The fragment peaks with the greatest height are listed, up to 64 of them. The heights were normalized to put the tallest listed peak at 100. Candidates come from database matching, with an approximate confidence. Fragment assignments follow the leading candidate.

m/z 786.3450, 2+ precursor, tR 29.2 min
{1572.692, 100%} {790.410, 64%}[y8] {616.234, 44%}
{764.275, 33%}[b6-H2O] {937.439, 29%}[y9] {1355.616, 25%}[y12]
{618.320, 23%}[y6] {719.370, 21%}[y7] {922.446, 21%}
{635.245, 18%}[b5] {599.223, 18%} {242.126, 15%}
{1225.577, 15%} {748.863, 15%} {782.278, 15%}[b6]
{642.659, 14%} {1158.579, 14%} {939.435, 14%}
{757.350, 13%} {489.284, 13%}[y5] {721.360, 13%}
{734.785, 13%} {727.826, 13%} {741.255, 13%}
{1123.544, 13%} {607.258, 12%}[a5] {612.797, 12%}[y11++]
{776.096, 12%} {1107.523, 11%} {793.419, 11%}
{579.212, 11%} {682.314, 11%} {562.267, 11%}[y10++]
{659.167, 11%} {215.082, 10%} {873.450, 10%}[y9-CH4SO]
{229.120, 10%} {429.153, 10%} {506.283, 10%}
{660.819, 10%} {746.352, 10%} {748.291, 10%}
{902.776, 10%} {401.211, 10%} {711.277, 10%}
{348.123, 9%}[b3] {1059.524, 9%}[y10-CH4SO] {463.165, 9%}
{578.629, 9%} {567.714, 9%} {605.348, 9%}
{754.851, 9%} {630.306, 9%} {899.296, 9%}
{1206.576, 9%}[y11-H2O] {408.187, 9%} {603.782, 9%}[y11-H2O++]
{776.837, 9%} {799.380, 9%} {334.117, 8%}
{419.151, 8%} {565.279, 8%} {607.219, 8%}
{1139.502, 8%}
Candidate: ESMTWM(+15.99)ATEGGVTR (confident, 99%)
Theoretical neutral mass: 1570.6756 Da; Precursor error: -0.1 ppm; Share of listed intensity explained: 33%; Backbone bonds with an ion: 8 of 13; From protein: Malonyl CoA-acyl carrier protein transacylase (CCNA_01746, A0A0H3C853); Residues: 262-275

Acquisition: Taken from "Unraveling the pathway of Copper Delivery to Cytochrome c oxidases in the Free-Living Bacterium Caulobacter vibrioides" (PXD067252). Source organism: Caulobacter vibrioides NA1000. The sample: strain: NA1000; material: whole cells. Peptides were produced with trypsin as the protease. The mass spectrometer was timsTOF Pro.